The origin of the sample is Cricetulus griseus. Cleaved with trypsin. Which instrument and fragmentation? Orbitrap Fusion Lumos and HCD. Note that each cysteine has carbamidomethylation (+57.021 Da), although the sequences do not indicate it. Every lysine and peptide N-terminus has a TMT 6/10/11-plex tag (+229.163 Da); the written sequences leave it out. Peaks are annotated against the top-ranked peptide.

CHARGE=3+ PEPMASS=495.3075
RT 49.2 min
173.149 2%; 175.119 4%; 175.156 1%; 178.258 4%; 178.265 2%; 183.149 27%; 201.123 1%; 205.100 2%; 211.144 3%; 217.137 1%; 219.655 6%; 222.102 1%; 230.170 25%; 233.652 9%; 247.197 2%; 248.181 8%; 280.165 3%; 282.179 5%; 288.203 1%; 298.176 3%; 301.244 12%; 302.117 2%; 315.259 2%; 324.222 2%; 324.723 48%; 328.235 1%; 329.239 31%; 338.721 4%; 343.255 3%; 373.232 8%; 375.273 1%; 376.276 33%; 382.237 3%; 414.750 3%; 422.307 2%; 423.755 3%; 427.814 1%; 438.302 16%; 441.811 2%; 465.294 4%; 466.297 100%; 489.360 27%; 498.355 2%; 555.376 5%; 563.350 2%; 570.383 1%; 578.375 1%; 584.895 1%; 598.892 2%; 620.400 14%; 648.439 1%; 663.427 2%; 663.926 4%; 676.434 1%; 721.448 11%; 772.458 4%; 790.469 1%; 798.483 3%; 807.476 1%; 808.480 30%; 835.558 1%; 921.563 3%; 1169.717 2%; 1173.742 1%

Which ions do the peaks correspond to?
466.297: b2, 376.276: y1, 329.239: b1, 808.480: y5, 183.149: PI-CO internal, 489.360: y2, 230.170: intact tag, 438.302: a2, 620.400: y3, 301.244: a1, 721.448: y4, 233.652: b2++, 373.232: b5-H2O++, 282.179: b3++, 338.721: b4++, 423.755: b6-H2O++, 280.165: PIS-H2O internal, 298.176: PIS internal, 211.144: PI internal, 921.563: y6, 382.237: b5++, 563.350: b3, 676.434: b4, 790.469: y5-H2O, 201.123: IS internal, 648.439: a4

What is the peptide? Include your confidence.
1. VHPISTMIK	99%

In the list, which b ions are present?
b1, b2, b3, b4 and b5.

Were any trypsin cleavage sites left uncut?
None were missed.

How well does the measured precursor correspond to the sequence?
The mass error is +0.6 ppm, as the calculated m/z is 495.3072.